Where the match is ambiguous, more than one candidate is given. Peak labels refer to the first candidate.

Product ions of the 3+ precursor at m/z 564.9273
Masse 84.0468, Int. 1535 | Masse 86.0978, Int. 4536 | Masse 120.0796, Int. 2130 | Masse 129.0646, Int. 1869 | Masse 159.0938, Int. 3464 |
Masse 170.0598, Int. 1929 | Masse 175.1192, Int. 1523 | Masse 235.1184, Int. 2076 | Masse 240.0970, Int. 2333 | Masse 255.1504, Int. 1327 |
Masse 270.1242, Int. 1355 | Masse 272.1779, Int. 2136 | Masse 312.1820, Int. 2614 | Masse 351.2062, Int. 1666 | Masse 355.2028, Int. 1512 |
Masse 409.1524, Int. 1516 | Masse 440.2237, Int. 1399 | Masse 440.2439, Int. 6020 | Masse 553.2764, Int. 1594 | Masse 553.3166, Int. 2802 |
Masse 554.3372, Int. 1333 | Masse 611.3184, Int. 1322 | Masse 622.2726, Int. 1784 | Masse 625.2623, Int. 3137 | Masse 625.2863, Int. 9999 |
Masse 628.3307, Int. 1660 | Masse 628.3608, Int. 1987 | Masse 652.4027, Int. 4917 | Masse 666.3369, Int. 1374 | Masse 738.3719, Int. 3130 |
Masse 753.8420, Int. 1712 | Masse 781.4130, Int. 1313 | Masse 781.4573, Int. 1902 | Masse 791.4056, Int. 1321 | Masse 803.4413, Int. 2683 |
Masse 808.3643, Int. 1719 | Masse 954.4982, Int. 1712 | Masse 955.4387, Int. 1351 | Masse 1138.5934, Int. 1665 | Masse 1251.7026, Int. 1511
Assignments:
y3	351.2062
y5	625.2863
y6	738.3719
y12^2+	753.8420
int PHC[Carbamidomethyl]LN	622.2726
imm. L/I	86.0978
imm. F	120.0796
Likeliest peptide: ADPHC[Carbamidomethyl]LNFLC[Carbamidomethyl]NFGK (prob. 90%)
Mods: carbamidomethylation on C5 and carbamidomethylation on C10
Error: +3.1 ppm
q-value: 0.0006
Species: Homo sapiens
Neutral mass: 1691.760 Da

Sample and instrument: The sample comes from Homo sapiens. Cleaved with trypsin. The mass spectrometer was TripleTOF 5600.